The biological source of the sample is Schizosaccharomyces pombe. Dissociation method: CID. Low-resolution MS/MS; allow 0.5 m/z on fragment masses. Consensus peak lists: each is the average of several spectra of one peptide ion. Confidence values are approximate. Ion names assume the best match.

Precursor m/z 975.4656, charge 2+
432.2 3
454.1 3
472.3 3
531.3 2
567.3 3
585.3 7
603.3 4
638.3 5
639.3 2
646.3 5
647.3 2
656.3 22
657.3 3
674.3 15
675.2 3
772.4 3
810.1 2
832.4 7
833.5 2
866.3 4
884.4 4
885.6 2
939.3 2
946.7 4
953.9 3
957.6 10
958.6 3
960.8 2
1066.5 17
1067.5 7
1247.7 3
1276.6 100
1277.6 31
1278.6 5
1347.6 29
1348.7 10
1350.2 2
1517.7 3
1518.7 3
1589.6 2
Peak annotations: 432.2: y4; 531.3: y5; 832.4: y7; 1066.5: y9; 1276.6: y11; 1347.6: y12; 1517.7: y14; 810.1: y15++; 603.3: b6; 674.3: b7; 884.4: b9; 1518.7: b14; 1589.6: b15; 472.3: b5-H2O; 585.3: b6-H2O; 656.3: b7-H2O; 866.3: b9-H2O; 675.2: b7 isotope; 833.5: y7 isotope; 885.6: b9 isotope; 1067.5: y9 isotope; 1277.6: y11 isotope; 1348.7: y12 isotope
ID: ESDTGLAPISFWDVAADR (confident, 99%)
Chemical formula: C86H128N22O30 | Calculated mass: 1948.9167 Da | Bonds covered: 9 of 17 | Protein match: 26S proteasome regulatory subunit 7 homolog (rpt1, O42931) | Residues: 69-86